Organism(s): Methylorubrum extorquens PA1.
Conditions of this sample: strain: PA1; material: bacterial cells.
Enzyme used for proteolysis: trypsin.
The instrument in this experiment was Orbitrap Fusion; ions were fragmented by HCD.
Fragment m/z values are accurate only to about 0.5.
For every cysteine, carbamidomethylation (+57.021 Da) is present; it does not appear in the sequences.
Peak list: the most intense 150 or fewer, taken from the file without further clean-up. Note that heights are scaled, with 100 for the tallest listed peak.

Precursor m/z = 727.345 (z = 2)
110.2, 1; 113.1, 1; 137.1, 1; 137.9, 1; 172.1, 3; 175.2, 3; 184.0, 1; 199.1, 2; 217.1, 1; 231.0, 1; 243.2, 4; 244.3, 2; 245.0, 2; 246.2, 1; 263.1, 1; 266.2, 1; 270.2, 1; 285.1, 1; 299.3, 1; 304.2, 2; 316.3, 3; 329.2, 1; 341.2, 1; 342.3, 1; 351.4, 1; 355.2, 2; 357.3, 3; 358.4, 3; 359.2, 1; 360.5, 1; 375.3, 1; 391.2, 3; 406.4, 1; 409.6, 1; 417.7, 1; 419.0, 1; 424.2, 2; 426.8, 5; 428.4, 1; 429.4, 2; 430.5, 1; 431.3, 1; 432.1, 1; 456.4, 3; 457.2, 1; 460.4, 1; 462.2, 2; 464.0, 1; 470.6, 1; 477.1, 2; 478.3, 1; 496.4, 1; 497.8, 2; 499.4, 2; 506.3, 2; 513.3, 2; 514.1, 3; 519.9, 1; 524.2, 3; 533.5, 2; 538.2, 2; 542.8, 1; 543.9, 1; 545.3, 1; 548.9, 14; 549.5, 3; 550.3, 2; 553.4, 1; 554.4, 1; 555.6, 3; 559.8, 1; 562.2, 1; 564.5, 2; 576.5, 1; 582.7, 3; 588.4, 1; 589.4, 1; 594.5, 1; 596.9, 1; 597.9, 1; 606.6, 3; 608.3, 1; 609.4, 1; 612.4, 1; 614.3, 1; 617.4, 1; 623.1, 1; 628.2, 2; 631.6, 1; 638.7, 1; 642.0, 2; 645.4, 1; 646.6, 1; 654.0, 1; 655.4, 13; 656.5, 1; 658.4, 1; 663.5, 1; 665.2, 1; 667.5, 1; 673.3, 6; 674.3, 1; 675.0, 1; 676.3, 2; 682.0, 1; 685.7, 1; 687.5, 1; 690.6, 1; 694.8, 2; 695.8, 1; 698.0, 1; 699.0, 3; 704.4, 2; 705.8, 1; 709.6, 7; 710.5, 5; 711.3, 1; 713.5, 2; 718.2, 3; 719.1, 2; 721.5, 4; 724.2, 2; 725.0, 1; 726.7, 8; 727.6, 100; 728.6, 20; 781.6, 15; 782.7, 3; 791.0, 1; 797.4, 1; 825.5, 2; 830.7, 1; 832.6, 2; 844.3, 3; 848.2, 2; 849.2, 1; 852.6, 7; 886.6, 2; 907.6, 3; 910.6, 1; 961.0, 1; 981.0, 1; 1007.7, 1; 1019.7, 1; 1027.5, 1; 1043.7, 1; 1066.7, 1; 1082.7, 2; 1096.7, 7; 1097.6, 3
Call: GNADPFAPEHAATR
ID confidence: 99%
Alternatives: n/a
Formula: C62H92N20O21
Theoretical neutral mass: 1452.6746 Da
Bond coverage: 7 of 13
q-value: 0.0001
Matched peaks:
| m/z | ion |
|---|---|
| 110.2 | Imm-H |
| 172.1 | b2+ |
| 175.2 | y1+ |
| 243.2 | b3+ |
| 341.2 | b4-NH3+ |
| 358.4 | b4+ |
| 426.8 | y8++ |
| 548.9 | y10++ |
| 555.6 | y5+ |
| 606.6 | y11++ |
| 642.0 | y12++ |
| 655.4 | b7-H2O+ |
| 656.5 | b7-H2O+ M+1 |
| 667.5 | y6-NH3+ |
| 673.3 | b7+ |
| 674.3 | b7+ M+1 |
| 781.6 | y7+ |
| 782.7 | y7+ M+1 |
| 852.6 | y8+ |
| 1096.7 | y10+ |
| 1097.6 | y10+ M+1 |